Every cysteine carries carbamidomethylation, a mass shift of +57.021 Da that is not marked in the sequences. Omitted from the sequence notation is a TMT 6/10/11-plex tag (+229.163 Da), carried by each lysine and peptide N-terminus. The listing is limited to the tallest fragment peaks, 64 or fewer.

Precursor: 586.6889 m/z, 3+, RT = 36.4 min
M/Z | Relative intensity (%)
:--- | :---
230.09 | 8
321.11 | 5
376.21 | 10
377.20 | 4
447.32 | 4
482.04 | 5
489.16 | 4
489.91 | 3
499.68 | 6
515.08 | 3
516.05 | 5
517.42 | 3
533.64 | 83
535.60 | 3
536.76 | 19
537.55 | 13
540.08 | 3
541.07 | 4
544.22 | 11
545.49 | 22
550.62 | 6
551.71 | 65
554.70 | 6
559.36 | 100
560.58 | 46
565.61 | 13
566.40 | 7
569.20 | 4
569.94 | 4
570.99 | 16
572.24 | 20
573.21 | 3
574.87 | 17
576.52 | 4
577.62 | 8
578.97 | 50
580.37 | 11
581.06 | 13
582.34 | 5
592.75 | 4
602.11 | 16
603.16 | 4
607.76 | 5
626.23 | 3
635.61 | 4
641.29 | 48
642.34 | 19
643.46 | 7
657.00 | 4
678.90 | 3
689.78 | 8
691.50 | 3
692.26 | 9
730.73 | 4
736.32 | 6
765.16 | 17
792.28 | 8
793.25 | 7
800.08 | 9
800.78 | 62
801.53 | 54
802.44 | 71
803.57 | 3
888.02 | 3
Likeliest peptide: GWEGTKPPAK (confidence 0.99)
Modified residues: only the fixed ones
Calculated monoisotopic mass: 1757.0444 Da
Error: +0.2 ppm
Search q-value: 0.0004
Precursor neutral mass: 1757.045 Da
Fragment matches:
m/z 559.36: b6^2
m/z 578.97: y7^2
m/z 641.29: y4
m/z 642.34: y4+i
m/z 602.11: b3
m/z 544.22: y3
m/z 376.21: y1
m/z 692.26: b9^2
m/z 736.32: y9^2
m/z 499.68: y5^2
m/z 607.76: b7^2
m/z 603.16: b3+i
m/z 377.20: y1+i
m/z 447.32: y2

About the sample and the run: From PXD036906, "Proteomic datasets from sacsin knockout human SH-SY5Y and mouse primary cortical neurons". The specimen is from Mus musculus. Peptides were produced with trypsin as the protease. Fragmentation: CID. MS2 resolution: low (0.5 m/z tolerance).